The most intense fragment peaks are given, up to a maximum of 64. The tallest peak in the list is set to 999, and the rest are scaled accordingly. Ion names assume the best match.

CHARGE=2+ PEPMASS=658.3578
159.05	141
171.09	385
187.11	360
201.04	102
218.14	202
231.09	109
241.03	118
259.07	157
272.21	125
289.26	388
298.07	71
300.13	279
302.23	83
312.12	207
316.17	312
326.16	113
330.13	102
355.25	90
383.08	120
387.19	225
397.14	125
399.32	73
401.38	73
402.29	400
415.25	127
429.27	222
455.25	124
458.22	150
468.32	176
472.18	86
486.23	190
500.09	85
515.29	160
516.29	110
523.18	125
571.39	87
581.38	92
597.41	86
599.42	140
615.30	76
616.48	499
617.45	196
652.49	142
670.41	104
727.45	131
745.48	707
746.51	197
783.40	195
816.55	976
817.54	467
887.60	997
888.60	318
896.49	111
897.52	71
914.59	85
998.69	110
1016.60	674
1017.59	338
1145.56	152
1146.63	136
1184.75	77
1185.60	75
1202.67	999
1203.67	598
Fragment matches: y2 +AK (218.14); y3 +A (289.26); y4 +I (402.29); y5 +I (515.29); y6 +T (616.48); y7 +E (745.48); y8 +A (816.55); y9 +A (887.60); y10 +E (1016.60); y11 +E (1145.56); y12 +G (1202.67); b2 +IG (171.09); b3 +E (300.13); b4 +E (429.27); b6 +AA (571.39); b9 +ETI (914.59); y6-NH3 (599.42); y7-H2O (727.45); y12-H2O (1184.75); b8-H2O (783.40); b9-H2O (896.49); a4 (401.38); a5 (472.18); a3 or y3-NH3 (272.21); y6 isotope (617.45); y7 isotope (746.51); y8 isotope (817.54); y9 isotope (888.60); b9-H2O isotope (897.52); y10 isotope (1017.59); y11 isotope (1146.63); y12 isotope (1203.67)
What it could be:
1. IGEEAAETIIAAK - 99%
Formula: C57H98N14O21
Error: -1.6 ppm
Matched intensity: 71%
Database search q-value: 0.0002
Order not shown by the fragments: A12-K13

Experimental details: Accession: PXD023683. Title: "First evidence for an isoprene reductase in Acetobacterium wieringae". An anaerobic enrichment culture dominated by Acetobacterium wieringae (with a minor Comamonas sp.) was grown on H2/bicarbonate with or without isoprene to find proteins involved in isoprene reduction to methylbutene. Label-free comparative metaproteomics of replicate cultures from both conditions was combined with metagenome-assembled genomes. The sample: organism: enrichment culture (Acetobacterium wieringae and Comamonas sp.); material: cells; medium: H2/bicarbonate minimal medium; treatment: no isoprene; time: 10 days. Digestion of the proteins employed trypsin. Acquisition: HCD on Orbitrap Fusion Lumos. Fragment tolerance: 0.5 m/z.